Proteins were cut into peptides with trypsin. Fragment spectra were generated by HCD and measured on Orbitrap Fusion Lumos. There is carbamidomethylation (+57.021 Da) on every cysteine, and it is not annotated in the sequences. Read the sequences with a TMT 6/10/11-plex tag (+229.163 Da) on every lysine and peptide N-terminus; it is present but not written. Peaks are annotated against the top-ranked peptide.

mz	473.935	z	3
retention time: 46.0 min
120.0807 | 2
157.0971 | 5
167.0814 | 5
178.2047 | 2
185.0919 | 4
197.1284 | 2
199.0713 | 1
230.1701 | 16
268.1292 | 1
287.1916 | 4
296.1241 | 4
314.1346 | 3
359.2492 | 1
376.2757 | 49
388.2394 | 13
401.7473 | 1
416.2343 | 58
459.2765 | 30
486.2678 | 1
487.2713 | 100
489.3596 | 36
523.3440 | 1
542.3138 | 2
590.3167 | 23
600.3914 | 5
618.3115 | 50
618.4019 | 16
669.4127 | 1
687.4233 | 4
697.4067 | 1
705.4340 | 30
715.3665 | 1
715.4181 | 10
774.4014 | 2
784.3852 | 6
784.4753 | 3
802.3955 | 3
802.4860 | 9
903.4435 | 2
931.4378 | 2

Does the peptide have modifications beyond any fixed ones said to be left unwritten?
Modifications to report: none.

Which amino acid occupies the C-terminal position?
The residue is lysine (K).

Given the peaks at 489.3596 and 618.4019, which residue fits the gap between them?
A gap of 129.0423 fits glutamate (E), residue mass 129.0426.

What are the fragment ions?
ion	m/z
internal PS-CO	157.0971
internal PS-H2O	167.0814
internal PS	185.0919
intact tag	230.1701
b1	287.1916
internal PSE-H2O	296.1241
internal PSE	314.1346
y1-NH3	359.2492
y1	376.2757
a2	388.2394
y5++	401.7473
b2	416.2343
a3	459.2765
b3	487.2713
y2	489.3596
a4	590.3167
y3-H2O	600.3914
b4	618.3115
y3	618.4019
y4-H2O	687.4233
y4	705.4340
b5	715.3665
a6	774.4014
b6-H2O	784.3852
y5-H2O	784.4753
b6	802.3955
y5	802.4860
a7	903.4435
b7	931.4378

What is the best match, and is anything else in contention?
GEAMPSELK 99%